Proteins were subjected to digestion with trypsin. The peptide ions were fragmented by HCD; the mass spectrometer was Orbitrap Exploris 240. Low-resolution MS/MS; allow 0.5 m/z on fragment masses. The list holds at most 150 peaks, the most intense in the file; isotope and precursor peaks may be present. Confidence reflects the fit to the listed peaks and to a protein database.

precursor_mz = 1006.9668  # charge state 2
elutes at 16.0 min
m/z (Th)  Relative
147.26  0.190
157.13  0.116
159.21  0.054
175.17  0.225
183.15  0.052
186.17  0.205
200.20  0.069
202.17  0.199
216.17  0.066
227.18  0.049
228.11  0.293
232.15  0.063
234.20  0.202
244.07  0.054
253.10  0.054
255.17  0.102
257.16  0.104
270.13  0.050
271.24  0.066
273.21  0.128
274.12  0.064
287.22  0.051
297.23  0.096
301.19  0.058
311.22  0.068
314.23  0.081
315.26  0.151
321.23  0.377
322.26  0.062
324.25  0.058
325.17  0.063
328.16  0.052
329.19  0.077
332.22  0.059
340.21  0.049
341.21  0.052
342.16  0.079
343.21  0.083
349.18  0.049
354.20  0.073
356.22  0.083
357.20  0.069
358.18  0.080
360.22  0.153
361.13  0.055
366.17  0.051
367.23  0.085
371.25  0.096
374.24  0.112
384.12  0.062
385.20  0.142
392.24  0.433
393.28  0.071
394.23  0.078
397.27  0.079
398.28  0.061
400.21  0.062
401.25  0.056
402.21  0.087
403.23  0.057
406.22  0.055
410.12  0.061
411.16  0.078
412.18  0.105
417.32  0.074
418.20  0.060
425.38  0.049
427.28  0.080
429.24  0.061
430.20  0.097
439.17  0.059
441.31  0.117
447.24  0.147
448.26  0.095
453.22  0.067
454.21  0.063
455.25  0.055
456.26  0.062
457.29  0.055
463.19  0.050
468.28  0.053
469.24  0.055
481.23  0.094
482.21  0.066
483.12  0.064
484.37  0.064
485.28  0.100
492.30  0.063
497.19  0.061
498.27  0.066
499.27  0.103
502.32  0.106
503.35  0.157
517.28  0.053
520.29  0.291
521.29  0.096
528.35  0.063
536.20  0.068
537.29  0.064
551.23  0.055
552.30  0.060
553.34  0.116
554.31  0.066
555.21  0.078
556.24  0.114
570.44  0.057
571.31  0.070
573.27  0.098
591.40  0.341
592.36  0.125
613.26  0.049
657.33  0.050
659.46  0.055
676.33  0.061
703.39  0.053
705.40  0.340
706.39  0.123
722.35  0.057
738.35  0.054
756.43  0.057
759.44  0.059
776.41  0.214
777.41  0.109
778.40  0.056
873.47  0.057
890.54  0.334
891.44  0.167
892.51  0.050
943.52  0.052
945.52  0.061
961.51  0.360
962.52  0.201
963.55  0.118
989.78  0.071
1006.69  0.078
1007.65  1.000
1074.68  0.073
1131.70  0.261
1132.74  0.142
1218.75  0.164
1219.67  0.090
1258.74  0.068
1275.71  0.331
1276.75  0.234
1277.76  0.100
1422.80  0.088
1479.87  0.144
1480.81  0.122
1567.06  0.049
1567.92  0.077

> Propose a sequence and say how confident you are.
SSANSSGFGSGLANANAQASSK
Certainty: secure
Other contenders: none

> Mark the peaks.
392.24 y4; 321.23 y3; 961.51 y10; 591.40 y6; 705.40 y7; 890.54 y9; 1275.71 y14; 228.11 b3-H2O; 520.29 y5; 1131.70 y12; 1276.75 y14+i; 175.17 b2; 776.41 y8; 234.20 y2; 962.52 y10+i; 147.26 y1; 891.44 y9+i; 1218.75 y13; 503.35 y5-NH3; 360.22 b4; 447.24 b5; 1479.87 y16; 1132.74 y12+i; 592.36 y6+i; 706.39 y7+i; 1480.81 y16+i; 157.13 b2-H2O; 374.24 y4-H2O; 502.32 y5-H2O; 573.27 b7-H2O; 430.20 b5-NH3; 521.29 y5+i; 1219.67 y13+i; 1422.80 y15; 343.21 b4-NH3; 342.16 b4-H2O; 1074.68 y11; 393.28 y4+i; 216.17 y2-H2O; 429.24 b5-H2O; 759.44 y8-NH3; 332.22 a4; 873.47 y9-NH3; 738.35 b8; 517.28 b6-NH3; 943.52 y10-H2O

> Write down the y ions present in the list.
y1, y2, y3, y4, y5, y6, y7, y8, y9, y10, y11, y12, y13, y14, y15 and y16.

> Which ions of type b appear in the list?
b2, b4, b5 and b8.

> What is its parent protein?
Fibroin heavy chain isoform X1 (LOC726750, A0A7M7GTK9), residues 1434 to 1455.

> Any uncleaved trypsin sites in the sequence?
Zero missed sites.